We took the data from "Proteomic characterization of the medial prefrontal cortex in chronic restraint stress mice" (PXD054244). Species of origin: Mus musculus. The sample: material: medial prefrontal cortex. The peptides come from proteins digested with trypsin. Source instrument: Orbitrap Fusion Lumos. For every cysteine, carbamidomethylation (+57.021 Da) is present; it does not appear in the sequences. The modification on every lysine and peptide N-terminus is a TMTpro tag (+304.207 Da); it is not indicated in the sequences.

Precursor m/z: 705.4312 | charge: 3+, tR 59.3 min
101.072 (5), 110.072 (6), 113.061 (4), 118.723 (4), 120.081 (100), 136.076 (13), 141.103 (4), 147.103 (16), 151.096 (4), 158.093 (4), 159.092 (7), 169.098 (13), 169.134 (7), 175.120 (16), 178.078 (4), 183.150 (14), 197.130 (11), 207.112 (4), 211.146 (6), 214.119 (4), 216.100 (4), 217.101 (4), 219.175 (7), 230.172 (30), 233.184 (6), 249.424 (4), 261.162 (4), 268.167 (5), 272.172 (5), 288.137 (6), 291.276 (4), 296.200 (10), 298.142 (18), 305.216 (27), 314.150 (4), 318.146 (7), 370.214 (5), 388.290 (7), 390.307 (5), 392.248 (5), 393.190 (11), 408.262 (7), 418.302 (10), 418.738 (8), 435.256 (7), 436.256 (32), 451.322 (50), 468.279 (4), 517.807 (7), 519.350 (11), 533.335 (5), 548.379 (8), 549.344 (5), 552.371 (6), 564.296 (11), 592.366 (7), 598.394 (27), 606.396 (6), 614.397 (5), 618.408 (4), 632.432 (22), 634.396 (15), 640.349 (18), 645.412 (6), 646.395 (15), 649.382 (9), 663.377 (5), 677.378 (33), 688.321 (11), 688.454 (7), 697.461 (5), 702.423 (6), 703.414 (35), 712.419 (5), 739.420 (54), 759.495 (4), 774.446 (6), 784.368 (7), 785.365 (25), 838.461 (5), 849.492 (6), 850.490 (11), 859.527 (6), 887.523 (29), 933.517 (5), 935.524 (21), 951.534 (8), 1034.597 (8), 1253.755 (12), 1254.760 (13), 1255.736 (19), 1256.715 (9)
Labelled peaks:
m/z 451.32: y1
m/z 598.39: y2
m/z 697.46: y3
m/z 436.26: b1
m/z 640.35: b3
m/z 739.42: b4
m/z 935.52: b6
m/z 1034.60: b7
m/z 408.26: a1
m/z 296.20: internal-VPV
m/z 120.08: Imm-F
m/z 305.22: cleaved tag
Putative peptide: MFGVPVVVAVNVFK (prob. 99%)
Modified residues: only the fixed ones
Monoisotopic mass: 2113.2619 Da
Intensity explained: 33%
Cleavages seen: 8 of 13
Protein: C-1-tetrahydrofolate synthase, cytoplasmic (Mthfd1, Q922D8)
Observed mass: 2113.272 Da
Residues the ladder does not order: F2-G3, P5-V6, V8-N11